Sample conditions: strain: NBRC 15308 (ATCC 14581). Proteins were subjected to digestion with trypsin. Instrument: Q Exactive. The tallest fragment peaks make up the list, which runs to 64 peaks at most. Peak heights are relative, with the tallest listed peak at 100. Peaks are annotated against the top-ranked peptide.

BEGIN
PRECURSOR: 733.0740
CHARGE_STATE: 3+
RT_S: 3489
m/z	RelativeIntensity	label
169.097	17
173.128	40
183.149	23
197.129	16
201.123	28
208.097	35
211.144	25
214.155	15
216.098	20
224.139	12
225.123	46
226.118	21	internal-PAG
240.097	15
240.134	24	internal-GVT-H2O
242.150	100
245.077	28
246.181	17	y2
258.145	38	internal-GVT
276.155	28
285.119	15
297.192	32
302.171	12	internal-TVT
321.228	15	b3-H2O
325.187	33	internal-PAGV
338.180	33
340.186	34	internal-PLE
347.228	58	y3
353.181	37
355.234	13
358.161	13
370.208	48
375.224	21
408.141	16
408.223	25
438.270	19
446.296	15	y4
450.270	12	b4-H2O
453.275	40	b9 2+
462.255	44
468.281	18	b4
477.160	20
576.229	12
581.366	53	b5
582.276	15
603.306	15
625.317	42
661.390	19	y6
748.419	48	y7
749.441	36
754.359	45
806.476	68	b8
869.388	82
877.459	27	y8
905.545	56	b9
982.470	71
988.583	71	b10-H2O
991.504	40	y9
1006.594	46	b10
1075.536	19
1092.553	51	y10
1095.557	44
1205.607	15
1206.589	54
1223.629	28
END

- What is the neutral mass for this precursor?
  Neutral mass = 3 × (m/z − 1.00728) = 2196.200 Da.

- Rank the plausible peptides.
  KPLELPAGVTVTNESNTVTVK (0.99)
Further peaks fit a co-eluting peptide: LQQLIDEYSVEK (2+), giving b2 242.15, y2 276.16, b3 370.21, y3 375.22, y4 462.26, y5 625.32, y6 754.36, y7 869.39, y8 982.47, y9 1095.56